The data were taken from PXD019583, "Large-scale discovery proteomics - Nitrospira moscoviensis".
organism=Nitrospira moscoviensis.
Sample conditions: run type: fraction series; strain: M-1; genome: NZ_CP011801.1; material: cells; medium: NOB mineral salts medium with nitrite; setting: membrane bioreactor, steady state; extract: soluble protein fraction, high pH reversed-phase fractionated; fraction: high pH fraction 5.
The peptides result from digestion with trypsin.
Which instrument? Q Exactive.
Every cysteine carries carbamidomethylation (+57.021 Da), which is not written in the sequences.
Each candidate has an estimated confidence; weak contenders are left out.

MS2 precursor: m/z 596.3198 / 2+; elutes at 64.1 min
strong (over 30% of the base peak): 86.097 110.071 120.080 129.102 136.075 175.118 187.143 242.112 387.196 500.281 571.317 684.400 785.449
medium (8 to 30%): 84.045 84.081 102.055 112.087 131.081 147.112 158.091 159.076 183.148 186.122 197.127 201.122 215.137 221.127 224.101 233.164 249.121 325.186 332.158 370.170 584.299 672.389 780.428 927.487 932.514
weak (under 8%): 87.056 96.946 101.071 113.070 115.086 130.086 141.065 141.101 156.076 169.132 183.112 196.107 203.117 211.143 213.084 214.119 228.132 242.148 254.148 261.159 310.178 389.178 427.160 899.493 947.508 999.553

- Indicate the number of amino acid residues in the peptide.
  11 amino acid residues.

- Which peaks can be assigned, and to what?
  m/z 86.097: Imm-L/I
m/z 120.080: Imm-F
m/z 571.317: y5
m/z 175.118: y1
m/z 785.449: y7
m/z 187.143: int. TL-CO
m/z 387.196: y3
m/z 684.400: y6
m/z 500.281: y4
m/z 242.112: b3-H2O
m/z 183.148: int. LP-CO
m/z 370.170: y3-NH3
m/z 215.137: int. TL
m/z 221.127: int. TF-CO
m/z 932.514: y8
m/z 249.121: int. TF
m/z 112.087: Imm-R-NH3
m/z 197.127: int. TL-H2O
m/z 159.076: b2
m/z 131.081: a2
m/z 158.091: y1-NH3
m/z 211.143: int. LP
m/z 141.065: b2-H2O
m/z 389.178: b4-H2O
m/z 213.084: int. PD

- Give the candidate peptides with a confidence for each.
  1. GTTFTLALPDR (99%)

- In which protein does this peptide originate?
  histidine kinase (NITMOv2_1387, A0A0K2GAB1), residues 699 to 709.

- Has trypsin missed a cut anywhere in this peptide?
  No missed cleavages.

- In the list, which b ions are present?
  b2.